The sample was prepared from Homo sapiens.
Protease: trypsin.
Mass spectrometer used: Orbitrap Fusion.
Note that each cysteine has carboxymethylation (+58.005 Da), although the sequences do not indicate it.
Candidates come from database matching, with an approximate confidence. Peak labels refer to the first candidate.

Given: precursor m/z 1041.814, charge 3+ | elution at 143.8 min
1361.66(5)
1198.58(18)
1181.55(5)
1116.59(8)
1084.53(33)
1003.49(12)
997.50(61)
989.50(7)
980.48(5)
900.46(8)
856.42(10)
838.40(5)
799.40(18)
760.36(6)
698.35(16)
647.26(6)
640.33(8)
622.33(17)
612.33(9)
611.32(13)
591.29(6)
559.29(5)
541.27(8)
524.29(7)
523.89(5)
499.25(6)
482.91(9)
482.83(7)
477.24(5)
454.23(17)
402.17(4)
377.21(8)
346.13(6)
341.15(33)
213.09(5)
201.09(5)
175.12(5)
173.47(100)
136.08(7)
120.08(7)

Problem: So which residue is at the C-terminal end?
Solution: The residue is arginine (R).

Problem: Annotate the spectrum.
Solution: 120.08: F immonium, 136.08: Y immonium, 175.12: y1, 201.09: internal AE, 213.09: b2, 341.15: b3, 346.13: internal TED, 377.21: y3, 454.23: b4, 477.24: internal SEFI, 499.25: y9++, 524.29: y4, 541.27: b5, 611.32: y5, 622.33: b6-H2O, 640.33: b6, 698.35: y6, 799.40: y7, 838.40: b8-H2O, 856.42: b8, 900.46: y8, 980.48: y9-NH3, 997.50: y9, 1003.49: b9, 1084.53: y10, 1181.55: y11-NH3, 1198.58: y11

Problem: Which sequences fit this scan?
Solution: PDQISVSEFIAETTEDYNSPTTSSFTTR (0.99)

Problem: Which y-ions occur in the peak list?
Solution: y1, y3, y4, y5, y6, y7, y8, y9, y10 and y11.

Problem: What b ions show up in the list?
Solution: b2, b3, b4, b5, b6, b8 and b9.